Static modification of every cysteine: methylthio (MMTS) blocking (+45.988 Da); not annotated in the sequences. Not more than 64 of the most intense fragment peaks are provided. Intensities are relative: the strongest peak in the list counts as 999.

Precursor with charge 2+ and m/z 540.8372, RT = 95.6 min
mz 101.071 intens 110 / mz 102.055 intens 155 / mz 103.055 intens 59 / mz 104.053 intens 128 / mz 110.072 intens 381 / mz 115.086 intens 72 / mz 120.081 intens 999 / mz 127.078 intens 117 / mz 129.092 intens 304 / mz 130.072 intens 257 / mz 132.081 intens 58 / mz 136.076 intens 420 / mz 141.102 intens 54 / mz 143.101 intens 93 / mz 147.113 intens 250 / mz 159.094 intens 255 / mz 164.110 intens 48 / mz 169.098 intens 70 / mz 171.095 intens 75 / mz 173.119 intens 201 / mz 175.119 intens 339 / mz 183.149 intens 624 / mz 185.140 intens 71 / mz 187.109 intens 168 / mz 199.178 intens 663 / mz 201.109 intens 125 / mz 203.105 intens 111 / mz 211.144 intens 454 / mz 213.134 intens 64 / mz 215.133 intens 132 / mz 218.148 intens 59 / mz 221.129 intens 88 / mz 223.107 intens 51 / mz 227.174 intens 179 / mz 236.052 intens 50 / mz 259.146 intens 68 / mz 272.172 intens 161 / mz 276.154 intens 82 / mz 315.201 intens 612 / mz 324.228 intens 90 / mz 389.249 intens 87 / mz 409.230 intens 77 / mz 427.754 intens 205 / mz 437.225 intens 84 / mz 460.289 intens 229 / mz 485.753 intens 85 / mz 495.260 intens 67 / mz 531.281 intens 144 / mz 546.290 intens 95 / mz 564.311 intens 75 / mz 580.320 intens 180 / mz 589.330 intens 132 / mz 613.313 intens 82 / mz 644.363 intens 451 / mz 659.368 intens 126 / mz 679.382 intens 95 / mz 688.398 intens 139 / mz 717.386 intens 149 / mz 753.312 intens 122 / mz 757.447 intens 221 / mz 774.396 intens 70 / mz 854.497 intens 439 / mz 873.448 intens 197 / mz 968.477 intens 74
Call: IIPLLTDPAK - near certain
Modified residues: none; Chemical formula: C51H89N11O14; Calculated monoisotopic mass: 1079.6590 Da; Precursor error: +0.7 ppm; Bond coverage: 7 of 9; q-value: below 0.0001; Source protein: Epoxide hydrolase 1 (EPHX1L, E1C7F4); Species: Gallus gallus; Observed mass: 1079.660 Da; Order not shown by the fragments: T6-D7
Labelled peaks: 147.113 y1; 199.178 a2; 218.148 y2; 227.174 b2; 315.201 y3; 324.228 b3; 427.754 y8^2; 531.281 y5; 644.363 y6; 757.447 y7; 854.497 y8

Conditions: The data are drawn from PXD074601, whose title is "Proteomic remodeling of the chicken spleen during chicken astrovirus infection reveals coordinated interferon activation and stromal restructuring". The sample was sourced from Gallus gallus. The sample: strain: specific-pathogen-free White Leghorn; material: spleen; time: 4 days post-infection. Digest: trypsin. The instrument was Q Exactive.